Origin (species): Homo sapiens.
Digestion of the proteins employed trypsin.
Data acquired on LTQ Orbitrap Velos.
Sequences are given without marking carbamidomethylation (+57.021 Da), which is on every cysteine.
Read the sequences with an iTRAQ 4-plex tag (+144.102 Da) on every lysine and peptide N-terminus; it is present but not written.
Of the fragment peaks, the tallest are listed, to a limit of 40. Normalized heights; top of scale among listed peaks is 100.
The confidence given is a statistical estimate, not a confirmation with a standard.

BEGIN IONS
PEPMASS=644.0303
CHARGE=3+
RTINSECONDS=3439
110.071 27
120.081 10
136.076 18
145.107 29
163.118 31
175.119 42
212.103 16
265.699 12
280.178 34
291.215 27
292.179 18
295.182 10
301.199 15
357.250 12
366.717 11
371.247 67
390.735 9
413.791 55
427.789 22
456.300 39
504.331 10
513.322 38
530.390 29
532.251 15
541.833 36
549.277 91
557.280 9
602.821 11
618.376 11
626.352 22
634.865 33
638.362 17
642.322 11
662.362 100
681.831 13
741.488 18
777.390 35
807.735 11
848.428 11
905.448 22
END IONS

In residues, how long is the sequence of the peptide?
It has 15 residues.

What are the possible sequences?
LKPNLGNGADLPNYR, high

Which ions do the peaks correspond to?
imm. Y (136.076); whole tag (145.107); y1 (175.119); internal-PN (212.103); b2^2 (265.699); b4^2 (371.247); b5^2 (427.789); b6^2 (456.300); b7^2 (513.322); b2 (530.390); y4-NH3 (532.251); b8^2 (541.833); y4 (549.277); b10-NH3^2 (626.352); b10^2 (634.865); y5 (662.362); b4 (741.488); y6 (777.390); y7 (848.428); y8 (905.448)

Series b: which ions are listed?
b2, b4, b5, b6, b7, b8 and b10.

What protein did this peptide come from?
Nuclear migration protein nudC (NUDC, Q9Y266), residues 159 to 173.

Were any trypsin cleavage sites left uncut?
No.